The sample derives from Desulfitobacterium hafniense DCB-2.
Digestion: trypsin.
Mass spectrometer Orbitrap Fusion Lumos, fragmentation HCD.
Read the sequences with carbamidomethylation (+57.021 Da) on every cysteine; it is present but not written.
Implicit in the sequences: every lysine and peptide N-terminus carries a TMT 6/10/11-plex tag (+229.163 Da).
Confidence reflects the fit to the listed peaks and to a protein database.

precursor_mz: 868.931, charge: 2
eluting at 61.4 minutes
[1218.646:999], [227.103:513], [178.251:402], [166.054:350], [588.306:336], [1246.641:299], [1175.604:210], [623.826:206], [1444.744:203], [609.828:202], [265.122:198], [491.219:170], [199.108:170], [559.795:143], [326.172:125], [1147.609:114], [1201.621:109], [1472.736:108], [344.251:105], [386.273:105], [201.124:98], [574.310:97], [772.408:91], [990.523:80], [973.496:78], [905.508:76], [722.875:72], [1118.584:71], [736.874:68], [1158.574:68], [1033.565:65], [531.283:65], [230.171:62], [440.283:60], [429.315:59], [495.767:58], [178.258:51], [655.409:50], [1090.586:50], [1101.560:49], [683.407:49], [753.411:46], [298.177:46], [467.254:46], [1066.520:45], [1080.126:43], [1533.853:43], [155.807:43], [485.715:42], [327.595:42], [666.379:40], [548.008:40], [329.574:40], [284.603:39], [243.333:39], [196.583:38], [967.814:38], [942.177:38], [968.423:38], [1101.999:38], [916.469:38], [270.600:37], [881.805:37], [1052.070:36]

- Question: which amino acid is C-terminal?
  Methionine (M).

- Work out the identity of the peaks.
  166.054 y1
265.122 y2
491.219 y4
386.273 b1
683.407 b4
990.523 b7
495.767 b7++
531.283 b8++
1118.584 b9
559.795 b9++
1175.604 b10
588.306 b10++
1246.641 b11
623.826 b11++
1472.736 b13
736.874 b13++
201.124 y2-CH4SO
440.283 b2-NH3
666.379 b4-NH3
753.411 b5-NH3
916.469 b6-NH3
973.496 b7-NH3
1101.560 b9-NH3
1158.574 b10-NH3
429.315 a2
655.409 a4
1090.586 a9
1147.609 a10
1218.646 a11
1444.744 a13
326.172 PEV internal
230.171 cleaved tag

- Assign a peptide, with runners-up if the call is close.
  RAPESYGAGGAPEVM(ox)
Reliability: confident